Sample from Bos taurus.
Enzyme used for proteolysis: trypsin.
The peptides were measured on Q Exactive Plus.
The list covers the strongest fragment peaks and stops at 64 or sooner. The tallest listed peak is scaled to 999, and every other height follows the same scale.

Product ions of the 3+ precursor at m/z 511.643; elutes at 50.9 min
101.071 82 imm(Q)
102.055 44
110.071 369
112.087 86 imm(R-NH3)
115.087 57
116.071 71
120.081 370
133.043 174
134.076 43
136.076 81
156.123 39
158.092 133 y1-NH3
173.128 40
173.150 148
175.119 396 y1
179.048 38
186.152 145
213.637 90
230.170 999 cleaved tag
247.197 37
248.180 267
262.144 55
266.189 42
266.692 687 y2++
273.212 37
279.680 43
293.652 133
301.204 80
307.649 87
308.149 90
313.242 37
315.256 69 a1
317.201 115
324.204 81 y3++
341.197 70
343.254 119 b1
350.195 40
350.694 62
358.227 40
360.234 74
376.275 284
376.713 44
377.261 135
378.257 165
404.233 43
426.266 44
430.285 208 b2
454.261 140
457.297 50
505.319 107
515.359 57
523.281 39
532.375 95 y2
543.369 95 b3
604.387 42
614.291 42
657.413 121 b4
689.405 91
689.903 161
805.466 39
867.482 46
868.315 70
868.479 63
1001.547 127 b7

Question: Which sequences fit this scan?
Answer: [+229.1629]-LSINTQN[+0.9840]K[+229.1629]R
Reliability: confident

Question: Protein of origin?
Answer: Complement C3 (C3, Q2UVX4), residues 407 to 415.

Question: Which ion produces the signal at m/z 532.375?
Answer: The m/z 532.375 peak is y2, meaning the last 2 residues (KR), charge 1+.

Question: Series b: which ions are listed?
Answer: b1, b2, b3, b4 and b7.

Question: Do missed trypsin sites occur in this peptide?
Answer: missed=1; after K8.